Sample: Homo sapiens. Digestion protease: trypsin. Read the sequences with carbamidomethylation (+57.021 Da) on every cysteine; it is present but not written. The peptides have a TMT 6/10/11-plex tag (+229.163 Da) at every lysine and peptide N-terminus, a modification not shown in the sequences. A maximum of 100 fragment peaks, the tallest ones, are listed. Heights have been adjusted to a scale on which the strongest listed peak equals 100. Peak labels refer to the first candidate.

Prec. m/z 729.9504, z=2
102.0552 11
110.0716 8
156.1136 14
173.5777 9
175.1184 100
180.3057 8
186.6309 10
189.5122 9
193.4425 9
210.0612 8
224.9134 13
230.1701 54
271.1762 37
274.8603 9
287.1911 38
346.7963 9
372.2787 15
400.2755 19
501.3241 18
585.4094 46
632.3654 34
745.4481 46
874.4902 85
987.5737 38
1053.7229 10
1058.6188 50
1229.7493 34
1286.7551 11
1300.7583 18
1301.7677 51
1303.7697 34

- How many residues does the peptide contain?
  Residues: 11.

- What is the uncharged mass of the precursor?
  Computed: 1457.886 Da. Method: (m/z − 1.00728) × 2.

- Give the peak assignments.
  102.0552 (E immonium); 175.1184 (y1); 230.1701 (cleaved tag); 271.1762 (y2-NH3); 287.1911 (b1); 372.2787 (a2); 400.2755 (b2); 501.3241 (b3); 585.4094 (y5); 632.3654 (b4); 745.4481 (b5); 874.4902 (b6); 987.5737 (b7); 1058.6188 (b8)

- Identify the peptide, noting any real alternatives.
  GITMIELAILR
Assignment confidence: 99%

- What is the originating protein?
  Dual specificity mitogen-activated protein kinase kinase 6 (MAP2K6, P52564), residues 244 to 254.

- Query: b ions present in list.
  b1, b2, b3, b4, b5, b6, b7 and b8.

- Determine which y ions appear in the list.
  y1 and y5.

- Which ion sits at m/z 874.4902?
  m/z 874.4902 is due to b6, that is, the first 6 residues (GITMIE), charge 1+.